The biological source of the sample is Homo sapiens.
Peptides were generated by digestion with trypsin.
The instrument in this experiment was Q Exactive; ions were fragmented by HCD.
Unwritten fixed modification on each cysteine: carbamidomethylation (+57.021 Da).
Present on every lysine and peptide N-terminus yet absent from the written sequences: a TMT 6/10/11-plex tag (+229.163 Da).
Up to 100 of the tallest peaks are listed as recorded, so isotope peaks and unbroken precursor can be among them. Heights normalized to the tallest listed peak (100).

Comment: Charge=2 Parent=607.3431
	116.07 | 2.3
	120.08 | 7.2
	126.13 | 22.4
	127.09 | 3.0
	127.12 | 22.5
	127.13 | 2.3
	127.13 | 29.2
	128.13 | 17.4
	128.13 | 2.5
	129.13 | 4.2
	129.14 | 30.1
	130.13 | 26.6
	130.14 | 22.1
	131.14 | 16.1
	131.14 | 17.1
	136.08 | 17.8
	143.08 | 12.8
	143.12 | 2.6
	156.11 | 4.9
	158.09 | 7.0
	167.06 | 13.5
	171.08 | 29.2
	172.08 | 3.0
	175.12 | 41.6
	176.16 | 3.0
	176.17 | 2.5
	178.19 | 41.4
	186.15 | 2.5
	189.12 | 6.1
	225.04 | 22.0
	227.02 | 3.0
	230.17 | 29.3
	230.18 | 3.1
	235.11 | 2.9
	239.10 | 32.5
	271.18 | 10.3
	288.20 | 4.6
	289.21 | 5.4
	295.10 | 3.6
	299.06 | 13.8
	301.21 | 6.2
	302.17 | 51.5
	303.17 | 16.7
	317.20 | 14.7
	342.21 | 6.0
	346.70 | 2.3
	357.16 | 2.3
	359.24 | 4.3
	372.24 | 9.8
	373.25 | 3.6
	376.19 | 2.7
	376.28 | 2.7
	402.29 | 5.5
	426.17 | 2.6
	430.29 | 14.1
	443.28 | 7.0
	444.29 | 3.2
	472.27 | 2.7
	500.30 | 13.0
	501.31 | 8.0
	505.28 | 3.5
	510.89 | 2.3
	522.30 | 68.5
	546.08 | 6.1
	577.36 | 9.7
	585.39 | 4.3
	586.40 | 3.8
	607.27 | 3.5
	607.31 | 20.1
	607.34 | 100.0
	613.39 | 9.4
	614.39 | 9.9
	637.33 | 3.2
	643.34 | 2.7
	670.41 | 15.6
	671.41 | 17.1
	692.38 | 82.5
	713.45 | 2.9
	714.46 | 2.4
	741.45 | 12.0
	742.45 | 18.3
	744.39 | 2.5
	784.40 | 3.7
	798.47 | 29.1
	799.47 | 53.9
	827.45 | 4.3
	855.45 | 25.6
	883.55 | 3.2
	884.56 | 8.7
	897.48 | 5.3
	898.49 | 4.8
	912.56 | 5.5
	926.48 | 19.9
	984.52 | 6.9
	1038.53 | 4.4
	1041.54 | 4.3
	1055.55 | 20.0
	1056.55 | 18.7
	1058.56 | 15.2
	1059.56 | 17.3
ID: SIFDYALR (confidence 99%)
Mods: only the fixed ones; Monoisotopic mass: 1212.6706 Da; Mass error: +0.9 ppm; Explained intensity: 52%; Cleavages seen: 7 of 7; Protein's organism: Homo sapiens; Neutral mass: 1212.672 Da; Residues the ladder does not order: none
Peak assignments: y1 (175.12), y2 (288.20), y3 (359.24), y4 (522.30), y5 (637.33), y6 (784.40), y7 (897.48), b1 (317.20), b2 (430.29), b3 (577.36), b4 (692.38), b5 (855.45), b6 (926.48), y1-NH3 (158.09), y2-NH3 (271.18), y3-NH3 (342.21), y4-NH3 (505.28), a1 (289.21), a2 (402.29), a5 (827.45), a6 (898.49), precursor²⁺ (607.34), IFD internal (376.19), FDY internal (426.17), imm(F) (120.08), imm(Y) (136.08), intact tag (230.17), reporter (126.13), reporter (127.12), reporter (127.13), reporter (127.13), reporter (128.13), reporter (128.13), reporter (129.13), reporter (129.14), reporter (130.13), reporter (130.14), reporter (131.14), reporter (131.14)